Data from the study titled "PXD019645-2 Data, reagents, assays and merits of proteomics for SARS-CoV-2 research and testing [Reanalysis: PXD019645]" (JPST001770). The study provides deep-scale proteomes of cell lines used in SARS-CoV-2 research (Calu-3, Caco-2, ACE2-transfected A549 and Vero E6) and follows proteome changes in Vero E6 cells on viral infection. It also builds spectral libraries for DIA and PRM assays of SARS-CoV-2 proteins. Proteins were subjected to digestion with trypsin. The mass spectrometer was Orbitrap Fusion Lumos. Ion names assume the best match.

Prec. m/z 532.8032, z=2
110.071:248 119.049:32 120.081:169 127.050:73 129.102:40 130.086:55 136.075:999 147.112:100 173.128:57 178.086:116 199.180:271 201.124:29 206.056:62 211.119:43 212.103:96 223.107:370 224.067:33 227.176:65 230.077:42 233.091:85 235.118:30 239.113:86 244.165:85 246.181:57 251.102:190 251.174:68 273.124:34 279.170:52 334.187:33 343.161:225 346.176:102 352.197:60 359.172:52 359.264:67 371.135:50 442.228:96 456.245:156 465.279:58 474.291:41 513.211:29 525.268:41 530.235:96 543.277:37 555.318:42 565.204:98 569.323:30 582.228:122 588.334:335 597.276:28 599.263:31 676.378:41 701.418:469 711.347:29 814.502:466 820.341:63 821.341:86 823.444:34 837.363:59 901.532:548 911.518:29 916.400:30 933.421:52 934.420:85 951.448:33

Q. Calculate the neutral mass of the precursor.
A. The neutral mass is 1063.592 Da, from (m/z − 1.00728) × 2.

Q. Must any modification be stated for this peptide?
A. No, there is none to report.

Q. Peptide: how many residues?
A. 9 residues.

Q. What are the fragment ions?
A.
136.075	imm(Y)
901.532	y8+
701.418	y6+
814.502	y7+
223.107	a2+
588.334	y5+
199.180	int(LI-CO)
343.161	int(IND)
251.102	b2+
456.245	int(LIND)
346.176	b3-H2O+
147.112	y1+
442.228	int(NDLV)
233.091	b2-H2O+
359.264	y3+
227.176	int(LI)
173.128	int(SL-CO)
246.181	y2+
130.086	y1-NH3+
230.077	int(ND)
474.291	y4+
129.102	y1-H2O+
201.124	int(SL)

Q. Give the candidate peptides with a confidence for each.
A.
1) YSLINDLVK, high, 99%

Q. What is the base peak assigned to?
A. m/z 136.075 = imm(Y); the immonium ion of tyrosine.